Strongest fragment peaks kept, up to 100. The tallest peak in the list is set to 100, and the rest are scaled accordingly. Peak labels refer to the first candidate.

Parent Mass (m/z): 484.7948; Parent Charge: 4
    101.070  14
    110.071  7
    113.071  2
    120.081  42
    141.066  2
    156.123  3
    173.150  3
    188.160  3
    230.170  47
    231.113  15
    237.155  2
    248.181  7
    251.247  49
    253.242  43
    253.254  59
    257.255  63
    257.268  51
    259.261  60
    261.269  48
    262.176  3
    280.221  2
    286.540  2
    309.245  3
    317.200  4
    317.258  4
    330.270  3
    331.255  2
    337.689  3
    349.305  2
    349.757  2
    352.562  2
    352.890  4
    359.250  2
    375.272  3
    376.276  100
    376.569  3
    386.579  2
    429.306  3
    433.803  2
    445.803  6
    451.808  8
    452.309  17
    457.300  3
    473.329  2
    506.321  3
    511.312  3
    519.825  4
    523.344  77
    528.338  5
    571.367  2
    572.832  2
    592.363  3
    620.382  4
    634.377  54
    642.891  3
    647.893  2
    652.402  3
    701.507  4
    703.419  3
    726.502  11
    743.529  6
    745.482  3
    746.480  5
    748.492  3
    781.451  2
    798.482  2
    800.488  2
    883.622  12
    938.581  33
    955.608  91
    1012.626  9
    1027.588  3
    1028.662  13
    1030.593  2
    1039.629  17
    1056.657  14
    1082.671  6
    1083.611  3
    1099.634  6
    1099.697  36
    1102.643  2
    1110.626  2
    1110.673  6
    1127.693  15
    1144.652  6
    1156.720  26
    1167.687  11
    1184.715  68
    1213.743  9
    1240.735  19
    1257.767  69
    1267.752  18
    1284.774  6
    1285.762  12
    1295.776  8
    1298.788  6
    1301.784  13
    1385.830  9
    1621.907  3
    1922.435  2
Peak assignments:
y1 +K(+229.16) 376.28
y2 +F 523.34
y2^2+ 262.18
b2 +(+229.16)-K(+229.16)R 743.53
b4 +PD 955.61
b5 +T 1056.66
b5^3+ 352.89
b6 +A 1127.69
b6^3+ 376.57
b7 +G 1184.72
b8 +T 1285.76
y1-17 359.25
y2-17 506.32
y3-17 634.38
b2-17 726.50
b4-17 938.58
b5-17 1039.63
b5-18^2+ 519.83
b6-17 1110.67
b7-17 1167.69
b8-18 1267.75
a5 1028.66
a6 1099.70
a7 1156.72
a8 1257.77
immonium Q 101.07
immonium F 120.08
whole tag 230.17
Peptide matches:
1. (+229.16)-K(+229.16)RPDTAGTQFK(+229.16) (prob. 90%)
Mods: a TMT 6/10/11-plex tag on the N-terminus, a TMT 6/10/11-plex tag on K1 and a TMT 6/10/11-plex tag on K11
Theoretical neutral mass: 1935.1510 Da
Cleavages seen: 8 of 10
Observed mass: 1935.150 Da
Order taken from the database: K1-R2, P3-D4

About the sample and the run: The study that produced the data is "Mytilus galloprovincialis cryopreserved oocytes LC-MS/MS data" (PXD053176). This sample is of Mytilus galloprovincialis origin. Conditions of this sample: material: oocytes; multiplexed conditions: seawater control, DMSO 1.5 M, ethylene glycol 1.5 M, each cryoprotectant with flash freezing or monitored slow freezing; fraction: 7. The peptides result from digestion with trypsin. Source instrument: LTQ Orbitrap Elite.